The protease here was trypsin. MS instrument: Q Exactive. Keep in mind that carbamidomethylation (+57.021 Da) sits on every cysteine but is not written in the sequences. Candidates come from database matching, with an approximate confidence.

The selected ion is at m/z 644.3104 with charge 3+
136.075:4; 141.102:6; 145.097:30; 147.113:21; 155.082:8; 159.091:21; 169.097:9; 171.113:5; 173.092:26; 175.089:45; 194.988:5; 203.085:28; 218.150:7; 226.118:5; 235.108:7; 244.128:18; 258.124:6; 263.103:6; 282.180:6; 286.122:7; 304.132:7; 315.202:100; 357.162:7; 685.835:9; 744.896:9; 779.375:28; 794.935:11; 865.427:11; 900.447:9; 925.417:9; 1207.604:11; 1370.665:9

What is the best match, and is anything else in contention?
1. MATAWYGHDNQIIDPAK	0.99

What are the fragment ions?
136.075 immonium Y, 141.102 PA-CO internal, 145.097 AT-CO internal, 147.113 y1, 155.082 AT-H2O internal, 159.091 immonium W, 169.097 PA internal, 173.092 AT internal, 175.089 a2, 203.085 b2, 218.150 y2, 226.118 ATA-H2O internal, 244.128 ATA internal, 258.124 AW internal, 286.122 b3-H2O, 304.132 b3, 315.202 y3, 357.162 b4-H2O, 685.835 y12(2+), 1207.604 y11, 1370.665 y12

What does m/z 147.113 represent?
m/z 147.113 corresponds to y1, i.e. the last residue (K), charge 1+.

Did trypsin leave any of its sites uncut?
There are none.

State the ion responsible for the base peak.
m/z 315.202: y3, the last 3 residues (PAK), charge 1+.

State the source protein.
Uncharacterized protein (THAPSDRAFT_4820, B8C0D9, Thalassiosira pseudonana), residues 194 to 210.